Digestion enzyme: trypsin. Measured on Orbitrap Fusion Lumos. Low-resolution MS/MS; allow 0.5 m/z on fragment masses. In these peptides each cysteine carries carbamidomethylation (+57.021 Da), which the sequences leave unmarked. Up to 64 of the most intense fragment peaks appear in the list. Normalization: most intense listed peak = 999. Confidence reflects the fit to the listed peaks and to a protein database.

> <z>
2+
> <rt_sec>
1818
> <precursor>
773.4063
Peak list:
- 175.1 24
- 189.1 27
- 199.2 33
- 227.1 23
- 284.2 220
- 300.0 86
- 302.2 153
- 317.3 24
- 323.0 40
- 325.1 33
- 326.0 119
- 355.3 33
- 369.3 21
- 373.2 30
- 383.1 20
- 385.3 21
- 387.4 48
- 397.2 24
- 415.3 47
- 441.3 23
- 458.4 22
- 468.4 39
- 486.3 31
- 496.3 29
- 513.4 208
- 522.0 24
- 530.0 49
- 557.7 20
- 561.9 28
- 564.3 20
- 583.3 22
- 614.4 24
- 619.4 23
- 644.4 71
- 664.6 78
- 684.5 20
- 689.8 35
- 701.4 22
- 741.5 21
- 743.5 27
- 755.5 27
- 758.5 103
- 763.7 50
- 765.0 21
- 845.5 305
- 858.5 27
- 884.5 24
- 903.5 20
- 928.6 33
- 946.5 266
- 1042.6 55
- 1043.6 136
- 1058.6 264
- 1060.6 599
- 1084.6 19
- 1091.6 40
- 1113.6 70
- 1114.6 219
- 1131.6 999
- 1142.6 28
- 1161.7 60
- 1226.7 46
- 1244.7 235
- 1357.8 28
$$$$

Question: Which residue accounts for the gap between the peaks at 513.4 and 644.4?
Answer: The interval measures 131.0 and matches methionine (M), residue mass 131.0.

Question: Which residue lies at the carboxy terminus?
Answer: R, arginine.

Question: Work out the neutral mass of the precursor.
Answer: 1544.798 Da; that is (m/z − 1.00728) times 2.

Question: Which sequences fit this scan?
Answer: TSLIANTSNMPVAAR [firm]

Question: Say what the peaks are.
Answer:
175.1  y1
189.1  b2
284.2  b3-H2O
302.2  b3
317.3  y3
387.4  a4
415.3  b4
458.4  a5
468.4  b5-H2O
486.3  b5
496.3  y5-NH3
513.4  y5
583.3  b6-NH3
644.4  y6
684.5  b7-NH3
701.4  b7
741.5  y7-NH3
758.5  y7
845.5  y8
884.5  b9-H2O
928.6  y9-H2O
946.5  y9
1042.6  y10-H2O
1043.6  y10-NH3
1060.6  y10
1114.6  y11-NH3
1131.6  y11
1226.7  y12-H2O
1244.7  y12
1357.8  y13